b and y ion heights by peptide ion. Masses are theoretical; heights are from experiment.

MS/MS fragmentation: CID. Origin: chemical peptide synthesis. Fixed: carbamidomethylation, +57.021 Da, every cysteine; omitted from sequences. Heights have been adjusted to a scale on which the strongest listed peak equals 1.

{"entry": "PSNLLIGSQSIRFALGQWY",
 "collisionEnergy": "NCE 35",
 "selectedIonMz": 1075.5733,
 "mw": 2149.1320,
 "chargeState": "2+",
 "mz": [299.14,368.16,412.22,496.22,525.30,553.24,577.31,638.39,666.32,695.41,707.40,728.37,737.36,742.91,782.44,799.46,813.43,827.97,869.97,884.43,892.00,910.50,926.51,983.53,985.04,997.53,1027.05,1040.53,1110.62,1153.62,1240.65,1266.72,1368.71,1413.78,1455.74,1484.82,1512.76,1597.91,1625.84,1654.93,1738.93,1782.99,1852.01],
 "height": [0.001,0.115,0.107,0.023,0.159,0.068,0.017,0.223,0.143,0.066,0.101,0.024,0.080,0.218,0.036,0.237,0.041,0.170,0.104,0.161,1.000,0.135,0.145,0.057,0.811,0.073,0.046,0.439,0.061,0.141,0.239,0.262,0.110,0.221,0.159,0.440,0.666,0.696,0.269,0.124,0.075,0.075,0.012],
 "assignment": ["b3","y2","b4","y3","b5","y4","y9++","b6","y5","b7","b13++","y12++","y6","b14++","b8","b15++","y14++","b16++","y15++","y7","b17++","b9","y16++","y17++","b18++","b10","y18++","y8","b11","y9","y10","b12","y11","b13","y12","b14","y13","b15","y14","b16","y15","b17","y16"]}

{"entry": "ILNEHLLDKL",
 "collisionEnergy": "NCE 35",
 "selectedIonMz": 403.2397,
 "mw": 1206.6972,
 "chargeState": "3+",
 "mz": [132.10,227.18,260.20,301.20,304.16,341.22,360.71,369.73,375.22,417.25,434.25,470.26,474.76,488.31,491.27,538.81,547.81,601.39,607.32,720.40,738.45,833.49,867.49,948.51,981.54],
 "height": [0.007,0.101,0.010,0.009,0.008,0.004,0.011,0.019,0.029,0.002,0.021,0.004,0.009,0.023,1.000,0.020,0.525,0.011,0.017,0.003,0.009,0.001,0.001,0.002,0.001],
 "assignment": ["y1","b2","y2","y5++","b5++","b3","b6++","y6++","y3","b7++","y7++","b4","b8++","y4","y8++","b9++","y9++","y5","b5","b6","y6","b7","y7","b8","y8"]}

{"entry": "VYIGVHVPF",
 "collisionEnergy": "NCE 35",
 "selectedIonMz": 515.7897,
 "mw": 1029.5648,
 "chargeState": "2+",
 "mz": [166.09,250.14,263.14,328.18,362.21,376.22,384.72,433.24,433.25,466.26,499.27,532.31,598.33,655.36,669.37,768.44,865.49,931.50],
 "height": [0.084,0.007,0.607,0.003,0.044,0.123,0.095,0.138,0.138,0.043,0.117,0.036,0.029,0.340,0.033,1.000,0.081,0.027],
 "assignment": ["y1","y4++","y2","y6++","y3","b3","y7++","b4","b8++","y8++","y4","b5","y5","y6","b6","y7","b8","y8"]}